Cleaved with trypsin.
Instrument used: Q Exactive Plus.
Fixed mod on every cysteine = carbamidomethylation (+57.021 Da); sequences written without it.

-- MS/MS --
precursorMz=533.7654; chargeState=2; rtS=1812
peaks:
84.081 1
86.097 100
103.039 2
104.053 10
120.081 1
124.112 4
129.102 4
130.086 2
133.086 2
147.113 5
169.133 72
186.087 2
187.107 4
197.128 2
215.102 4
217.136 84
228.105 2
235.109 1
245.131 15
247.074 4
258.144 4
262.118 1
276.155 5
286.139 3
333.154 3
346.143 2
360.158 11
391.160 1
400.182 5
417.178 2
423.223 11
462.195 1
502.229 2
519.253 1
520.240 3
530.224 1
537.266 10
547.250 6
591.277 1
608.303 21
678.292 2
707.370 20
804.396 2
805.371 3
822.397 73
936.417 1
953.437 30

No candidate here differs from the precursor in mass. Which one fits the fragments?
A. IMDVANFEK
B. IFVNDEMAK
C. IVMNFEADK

A, which is IMDVANFEK.

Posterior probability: 0.99
Interpreted peaks: [(84.081, "immonium K-17"), (86.097, "immonium L/I"), (104.053, "immonium M"), (120.081, "immonium F"), (129.102, "y1-18"), (130.086, "y1-17"), (147.113, "y1"), (186.087, "internal AN"), (187.107, "internal DV-28"), (215.102, "internal DV"), (217.136, "a2"), (245.131, "b2"), (247.074, "internal MD"), (258.144, "y2-18"), (262.118, "internal NF"), (276.155, "y2"), (286.139, "internal DVA"), (333.154, "internal ANF"), (346.143, "internal MDV"), (360.158, "b3"), (391.160, "internal NFE"), (400.182, "internal DVAN"), (417.178, "internal MDVA"), (423.223, "y3"), (462.195, "internal ANFE"), (519.253, "y4-18"), (520.240, "y4-17"), (537.266, "y4"), (591.277, "y5-17"), (608.303, "y5"), (707.370, "y6"), (805.371, "y7-17"), (822.397, "y7"), (936.417, "y8-17"), (953.437, "y8")]